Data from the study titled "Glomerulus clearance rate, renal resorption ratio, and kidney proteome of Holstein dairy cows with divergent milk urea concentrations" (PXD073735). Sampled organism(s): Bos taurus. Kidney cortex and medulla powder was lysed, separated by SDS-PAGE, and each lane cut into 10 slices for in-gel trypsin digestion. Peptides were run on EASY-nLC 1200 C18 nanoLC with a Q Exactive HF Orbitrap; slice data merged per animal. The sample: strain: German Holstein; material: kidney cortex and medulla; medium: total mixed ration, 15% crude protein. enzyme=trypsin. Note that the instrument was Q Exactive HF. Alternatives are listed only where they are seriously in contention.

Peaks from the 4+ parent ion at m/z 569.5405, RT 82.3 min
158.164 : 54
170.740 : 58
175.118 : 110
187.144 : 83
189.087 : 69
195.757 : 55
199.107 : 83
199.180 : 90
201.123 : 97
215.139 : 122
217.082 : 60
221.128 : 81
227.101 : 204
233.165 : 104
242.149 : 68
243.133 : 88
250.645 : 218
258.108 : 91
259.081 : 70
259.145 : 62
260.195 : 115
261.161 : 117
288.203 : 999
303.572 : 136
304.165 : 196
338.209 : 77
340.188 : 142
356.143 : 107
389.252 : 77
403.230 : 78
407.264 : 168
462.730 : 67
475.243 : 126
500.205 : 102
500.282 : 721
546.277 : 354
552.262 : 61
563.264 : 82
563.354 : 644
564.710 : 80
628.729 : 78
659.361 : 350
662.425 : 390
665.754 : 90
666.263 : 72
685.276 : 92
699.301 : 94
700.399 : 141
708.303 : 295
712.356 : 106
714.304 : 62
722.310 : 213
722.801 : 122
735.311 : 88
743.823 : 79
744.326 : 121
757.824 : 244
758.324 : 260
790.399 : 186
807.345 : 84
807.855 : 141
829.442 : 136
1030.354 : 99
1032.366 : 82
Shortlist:
  ELLSEASFQEALQESIPDIR 0.90
Error: -2.2 ppm
Intensity explained: 28%
Bond coverage: 7 of 19
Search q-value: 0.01
Taxon: Bos taurus
Measured neutral mass: 2274.133 Da
Residues the ladder does not order: E1-L2, L3-Q13, S15-I16
Ions assigned:
ion	m/z
y1	175.118
a2	215.139
b2	243.133
y4++	250.645
y2	288.203
b3-H2O	338.209
y3	403.230
y4	500.282
y6	700.399
b7-H2O	712.356
y7	829.442